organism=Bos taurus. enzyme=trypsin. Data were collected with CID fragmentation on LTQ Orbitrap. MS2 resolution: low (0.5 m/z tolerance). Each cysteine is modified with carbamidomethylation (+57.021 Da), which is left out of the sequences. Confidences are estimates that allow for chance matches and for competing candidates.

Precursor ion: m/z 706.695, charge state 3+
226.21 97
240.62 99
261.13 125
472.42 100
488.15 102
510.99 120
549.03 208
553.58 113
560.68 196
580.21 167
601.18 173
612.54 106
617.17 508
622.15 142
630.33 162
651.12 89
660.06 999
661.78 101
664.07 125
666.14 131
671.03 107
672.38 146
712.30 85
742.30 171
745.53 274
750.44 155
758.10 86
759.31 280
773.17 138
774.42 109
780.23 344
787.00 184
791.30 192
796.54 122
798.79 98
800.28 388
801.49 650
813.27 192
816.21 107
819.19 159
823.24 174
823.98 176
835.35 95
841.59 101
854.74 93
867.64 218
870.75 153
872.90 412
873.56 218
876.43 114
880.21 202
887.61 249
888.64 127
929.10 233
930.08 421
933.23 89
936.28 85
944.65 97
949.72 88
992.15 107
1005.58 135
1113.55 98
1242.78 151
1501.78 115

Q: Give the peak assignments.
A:
y2+: 261.13
b5+: 601.18
y5+: 617.17
b11++: 622.15
y11++: 660.06
b6+: 672.38
b13-H2O++: 742.30
y6+: 745.53
y13++: 759.31
b14++: 780.23
b7+: 800.28
y14++: 823.24
b15++: 872.90
y7+: 876.43
b8+: 887.61
b8+ iso1: 888.64
y8+: 1005.58
b10+: 1113.55
b11+: 1242.78
b13+: 1501.78

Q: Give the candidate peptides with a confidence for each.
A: VLLFQAQSPEEMQGWINK 99%

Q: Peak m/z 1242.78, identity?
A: You are looking at b11+ at m/z 1242.78, which corresponds to the first 11 residues (VLLFQAQSPEE), charge 1+.